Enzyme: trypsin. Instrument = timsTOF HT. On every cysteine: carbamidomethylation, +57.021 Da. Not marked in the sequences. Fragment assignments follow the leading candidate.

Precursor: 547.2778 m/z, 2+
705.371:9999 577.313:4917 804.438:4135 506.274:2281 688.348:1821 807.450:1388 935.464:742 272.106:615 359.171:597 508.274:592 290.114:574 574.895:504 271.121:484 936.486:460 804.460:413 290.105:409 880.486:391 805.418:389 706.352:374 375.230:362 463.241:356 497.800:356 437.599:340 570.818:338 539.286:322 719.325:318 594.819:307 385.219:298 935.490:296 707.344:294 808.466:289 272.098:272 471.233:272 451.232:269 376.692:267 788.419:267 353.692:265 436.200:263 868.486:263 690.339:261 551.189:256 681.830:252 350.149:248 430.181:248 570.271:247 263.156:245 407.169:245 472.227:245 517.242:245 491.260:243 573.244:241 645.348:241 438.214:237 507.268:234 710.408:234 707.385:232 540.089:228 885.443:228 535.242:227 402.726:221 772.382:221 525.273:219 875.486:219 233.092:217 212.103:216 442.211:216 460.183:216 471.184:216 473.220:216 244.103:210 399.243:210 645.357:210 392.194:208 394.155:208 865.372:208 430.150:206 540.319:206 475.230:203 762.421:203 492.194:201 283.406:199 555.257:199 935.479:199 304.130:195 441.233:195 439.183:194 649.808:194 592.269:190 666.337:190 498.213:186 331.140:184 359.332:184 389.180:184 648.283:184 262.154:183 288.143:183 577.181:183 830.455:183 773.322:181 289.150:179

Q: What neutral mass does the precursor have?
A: A neutral mass of 1092.541 Da follows from (m/z − 1.00728) × 2.

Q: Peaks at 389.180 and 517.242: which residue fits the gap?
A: For a gap of 128.062, the match is glutamine (Q), with residue mass 128.059.

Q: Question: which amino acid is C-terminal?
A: Arginine, symbol R.

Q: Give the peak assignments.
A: y2 = 262.154 | b3-H2O = 272.106 | b3 = 290.114 | int(QAM) = 331.140 | int(MVQ) = 359.171 | y3 = 375.230 | b4 = 389.180 | y7++ = 402.726 | y4 = 506.274 | b5 = 517.242 | b6-H2O = 570.271 | y5 = 577.313 | y6-NH3 = 688.348 | y6 = 705.371 | b7 = 719.325 | y7 = 804.438 | y8 = 935.479

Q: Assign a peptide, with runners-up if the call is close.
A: GTMVQAMLSR (confidence 0.99)

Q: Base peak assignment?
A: The signal at m/z 705.371 is annotated y6: the last 6 residues (QAMLSR), charge 1+.

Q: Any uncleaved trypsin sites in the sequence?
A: No site was missed.

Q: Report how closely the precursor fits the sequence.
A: Theoretical m/z = 547.2783, thus error = -0.9 ppm.

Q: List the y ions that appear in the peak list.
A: y2, y3, y4, y5, y6, y7 and y8.